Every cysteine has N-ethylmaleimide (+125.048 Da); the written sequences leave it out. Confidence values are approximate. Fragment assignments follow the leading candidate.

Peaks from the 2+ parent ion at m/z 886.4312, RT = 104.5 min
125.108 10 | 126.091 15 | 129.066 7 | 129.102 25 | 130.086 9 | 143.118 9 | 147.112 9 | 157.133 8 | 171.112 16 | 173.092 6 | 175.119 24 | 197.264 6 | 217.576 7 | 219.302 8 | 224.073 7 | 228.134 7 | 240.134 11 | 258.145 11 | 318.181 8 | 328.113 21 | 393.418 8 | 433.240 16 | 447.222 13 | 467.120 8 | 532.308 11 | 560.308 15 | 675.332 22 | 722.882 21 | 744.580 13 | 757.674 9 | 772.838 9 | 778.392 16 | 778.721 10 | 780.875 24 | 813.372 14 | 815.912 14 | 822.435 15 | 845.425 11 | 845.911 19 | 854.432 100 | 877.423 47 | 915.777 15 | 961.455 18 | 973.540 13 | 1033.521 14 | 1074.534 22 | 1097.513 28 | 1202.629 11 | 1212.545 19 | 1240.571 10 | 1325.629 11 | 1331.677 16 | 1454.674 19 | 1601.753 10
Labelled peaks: y1 = 175.119, y7 = 813.372, y10 = 1097.513, y11 = 1212.545, y12 = 1325.629, y13 = 1454.674, y14 = 1601.753, b1 = 171.112, b2 = 318.181, b3 = 447.222, b4 = 560.308, b5 = 675.332, y10-CH4SO = 1033.521, a1 = 143.118, a4 = 532.308, precursor-CH4SO++ = 854.432, precursor-H2O++ = 877.423
Leading candidate: (ac)-KFEIDGVQM(ox)TTTTSR (prob. 0.90)
Chemical formula: C74H122N20O28S
Precursor mass error: +1.1 ppm
Intensity explained: 45%
Stretches of unproven order: G6-Q8, M9-S14

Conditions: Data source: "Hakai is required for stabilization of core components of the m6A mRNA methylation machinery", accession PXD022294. Organism of origin: Drosophila melanogaster. Experimental condition: strain: S2R+; material: cells; genotype: control knockdown (lacZ dsRNA). Enzyme: trypsin. Which instrument and fragmentation? Q Exactive Plus and HCD.